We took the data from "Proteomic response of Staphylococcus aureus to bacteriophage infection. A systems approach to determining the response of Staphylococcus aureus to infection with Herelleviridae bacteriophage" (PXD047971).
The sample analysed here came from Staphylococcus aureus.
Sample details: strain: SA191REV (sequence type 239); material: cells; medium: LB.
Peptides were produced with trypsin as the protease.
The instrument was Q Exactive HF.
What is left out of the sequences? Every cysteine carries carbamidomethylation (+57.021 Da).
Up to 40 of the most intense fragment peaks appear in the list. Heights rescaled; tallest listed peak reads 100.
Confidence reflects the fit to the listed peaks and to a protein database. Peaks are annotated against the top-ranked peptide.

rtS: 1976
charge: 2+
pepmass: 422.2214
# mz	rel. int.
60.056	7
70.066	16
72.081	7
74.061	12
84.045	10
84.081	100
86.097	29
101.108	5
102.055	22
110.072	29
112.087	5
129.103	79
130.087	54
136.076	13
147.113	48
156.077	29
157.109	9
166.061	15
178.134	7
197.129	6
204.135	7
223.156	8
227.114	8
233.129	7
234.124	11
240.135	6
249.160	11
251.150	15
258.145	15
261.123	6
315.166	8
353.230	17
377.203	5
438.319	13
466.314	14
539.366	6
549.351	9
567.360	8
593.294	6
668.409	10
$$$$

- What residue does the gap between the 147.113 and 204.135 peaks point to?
  Measured gap 57.022 versus residue mass 57.021: a match to glycine (G).

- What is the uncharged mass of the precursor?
  Subtract 1.00728 from the m/z and multiply the result by 2: 842.428 Da.

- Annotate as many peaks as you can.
  147.113: y(1) +K, 204.135: y(2) +G, 593.294: y(5) +PYE, 251.150: b(2) +LH, 129.103: y(1)-H2O, 130.087: y(1)-NH3, 315.166: y(3)-H2O, 223.156: a(2), 70.066: P immonium, 84.045: E-H2O immonium, 84.081: K-NH3 immonium, 86.097: L/I immonium, 101.108: K immonium, 102.055: E immonium, 110.072: H immonium, 136.076: Y immonium

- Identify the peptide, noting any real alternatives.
  LHPYEGK, 90%
Probable co-eluting peptide: RPVITEK/2 at m/z 421.76, with 353.230: b(3), 377.203: y(3), 466.314: b(4), 567.360: b(5)